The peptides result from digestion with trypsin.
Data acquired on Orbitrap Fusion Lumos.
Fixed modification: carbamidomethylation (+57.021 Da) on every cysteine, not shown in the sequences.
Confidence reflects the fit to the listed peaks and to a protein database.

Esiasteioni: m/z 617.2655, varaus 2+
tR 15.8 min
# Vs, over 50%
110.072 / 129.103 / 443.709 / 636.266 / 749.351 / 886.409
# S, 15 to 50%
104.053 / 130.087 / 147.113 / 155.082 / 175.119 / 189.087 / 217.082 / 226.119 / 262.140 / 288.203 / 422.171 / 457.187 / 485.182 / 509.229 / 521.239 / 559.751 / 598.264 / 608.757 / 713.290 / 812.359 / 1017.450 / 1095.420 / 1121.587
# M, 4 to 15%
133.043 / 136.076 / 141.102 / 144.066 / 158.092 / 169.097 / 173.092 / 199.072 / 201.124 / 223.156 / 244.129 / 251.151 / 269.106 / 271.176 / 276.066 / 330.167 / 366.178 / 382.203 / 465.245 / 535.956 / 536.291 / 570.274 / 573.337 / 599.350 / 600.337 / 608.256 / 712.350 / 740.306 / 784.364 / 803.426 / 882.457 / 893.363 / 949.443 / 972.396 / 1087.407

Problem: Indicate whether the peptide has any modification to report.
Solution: No, there is none to report.

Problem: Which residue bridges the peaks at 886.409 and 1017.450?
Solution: A gap of 131.041 fits methionine (M), residue mass 131.040.

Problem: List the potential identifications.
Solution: DTMHLDVCDK (0.99)

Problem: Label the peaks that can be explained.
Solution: 104.05: imm M, 110.07: imm H, 129.10: y1-H2O, 130.09: y1-NH3, 133.04: imm C(cam), 147.11: y1, 189.09: a2, 199.07: b2-H2O, 217.08: b2, 223.16: HL-CO internal, 244.13: y2-H2O, 251.15: HL internal, 262.14: y2, 269.11: MH internal, 276.07: CD internal, 366.18: y6-H2O++, 422.17: y3, 443.71: y7++, 457.19: a4, 465.25: HLDV internal, 485.18: b4, 509.23: y8++, 521.24: y4, 559.75: y9++, 570.27: a5, 598.26: b5, 608.26: prec-H2O++, 608.76: prec-NH3++, 636.27: y5, 713.29: b6, 749.35: y6, 784.36: a7, 812.36: b7, 886.41: y7, 972.40: b8, 1017.45: y8

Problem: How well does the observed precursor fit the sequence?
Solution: The deviation from the calculated m/z of 617.2656 is -0.1 ppm.

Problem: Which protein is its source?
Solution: Large ribosomal subunit protein bL31 (rpmE, Q9KNQ2), residues 31 to 40.

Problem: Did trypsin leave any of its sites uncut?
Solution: Zero.